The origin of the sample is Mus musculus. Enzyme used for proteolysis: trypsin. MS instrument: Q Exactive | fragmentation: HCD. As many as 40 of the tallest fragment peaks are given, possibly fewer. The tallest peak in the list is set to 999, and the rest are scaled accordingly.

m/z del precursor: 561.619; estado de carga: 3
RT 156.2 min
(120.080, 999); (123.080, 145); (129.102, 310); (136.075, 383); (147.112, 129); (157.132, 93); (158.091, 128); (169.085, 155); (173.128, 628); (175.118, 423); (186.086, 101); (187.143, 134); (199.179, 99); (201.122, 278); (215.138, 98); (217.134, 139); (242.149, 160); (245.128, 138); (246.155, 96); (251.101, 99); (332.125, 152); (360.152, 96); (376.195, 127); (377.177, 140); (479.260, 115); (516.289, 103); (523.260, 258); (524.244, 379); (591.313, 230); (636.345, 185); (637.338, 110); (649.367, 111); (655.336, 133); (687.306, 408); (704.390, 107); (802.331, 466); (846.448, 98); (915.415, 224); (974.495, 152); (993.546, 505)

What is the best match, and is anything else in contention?
  LQVGQELIDYFSDR (confident, 99%)

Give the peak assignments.
y1 = 175.118, y3 = 377.177, y4 = 524.244, y5 = 687.306, y6 = 802.331, y7 = 915.415, b2 = 242.149, b6 = 655.336, y1-NH3 = 158.091, y3-NH3 = 360.152, int(GQ) = 186.086, imm. F = 120.080, imm. Y = 136.075
Another precursor seems to contribute: SLDPFKPFIIFSNR, 3+, precursor 560.98. Ions: b2 = 201.122, y3 = 376.195, y4 = 523.260, y5 = 636.345, y8 = 993.546